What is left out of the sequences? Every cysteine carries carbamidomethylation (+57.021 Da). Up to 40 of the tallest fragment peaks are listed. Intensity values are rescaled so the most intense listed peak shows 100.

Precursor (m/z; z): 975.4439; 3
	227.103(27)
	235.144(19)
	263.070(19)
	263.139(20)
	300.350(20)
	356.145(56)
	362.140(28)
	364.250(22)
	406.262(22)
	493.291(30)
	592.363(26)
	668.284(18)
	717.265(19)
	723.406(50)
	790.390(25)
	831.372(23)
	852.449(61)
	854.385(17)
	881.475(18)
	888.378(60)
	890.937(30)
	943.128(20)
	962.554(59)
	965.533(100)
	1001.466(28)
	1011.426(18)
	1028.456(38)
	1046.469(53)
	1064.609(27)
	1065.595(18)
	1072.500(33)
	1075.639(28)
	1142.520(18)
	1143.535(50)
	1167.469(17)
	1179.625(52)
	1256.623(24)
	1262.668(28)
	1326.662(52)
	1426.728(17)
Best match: ES(ph)EK(+4)QQDSQPEEVM(ox)DVLEMVENVK(+4)
Chance of being right: 0.55
Other possibilities: ESEK(+4)QQDS(ph)QPEEVM(ox)DVLEMVENVK(+4) (confidence 0.40)
The fragments leave the site open.
Taxon: Homo sapiens
Observed mass: 2923.310 Da
Ions assigned (best match):
	227.103(27) "internal PE"
	235.144(19) "unknown"
	263.070(19) "internal M(ox)D"
	263.139(20) "unknown"
	300.350(20) "unknown"
	356.145(56) "internal PEE"
	362.140(28) "internal VM(ox)D"
	364.250(22) "y3"
	406.262(22) "unknown"
	493.291(30) "y4"
	592.363(26) "y5"
	668.284(18) "unknown"
	717.265(19) "unknown"
	723.406(50) "y6"
	790.390(25) "unknown"
	831.372(23) "b7-H3PO4"
	852.449(61) "y7"
	854.385(17) "unknown"
	881.475(18) "unknown"
	888.378(60) "unknown"
	890.937(30) "y15²⁺"
	943.128(20) "unknown"
	962.554(59) "unknown"
	965.533(100) "y8"
	1001.466(28) "unknown"
	1011.426(18) "unknown"
	1028.456(38) "unknown"
	1046.469(53) "b9-H3PO4"
	1064.609(27) "y9"
	1065.595(18) "unknown"
	1072.500(33) "unknown"
	1075.639(28) "unknown"
	1142.520(18) "unknown"
	1143.535(50) "b10-H3PO4"
	1167.469(17) "unknown"
	1179.625(52) "y10"
	1256.623(24) "unknown"
	1262.668(28) "y11-CH4SO"
	1326.662(52) "y11"
	1426.728(17) "unknown"

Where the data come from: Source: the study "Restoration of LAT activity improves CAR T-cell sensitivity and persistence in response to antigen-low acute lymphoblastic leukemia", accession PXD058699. Organism: Homo sapiens. The sample: strain: Jurkat (CD22BBz CAR clone) co-incubated with NALM6; material: cells; time: 15 min co-incubation; extract: phosphopeptides (TiO2 and Fe-NTA enrichment); fraction: high pH fraction 11. Proteolysis was carried out with trypsin. The peptide ions were fragmented by HCD; the mass spectrometer was Q Exactive HF-X.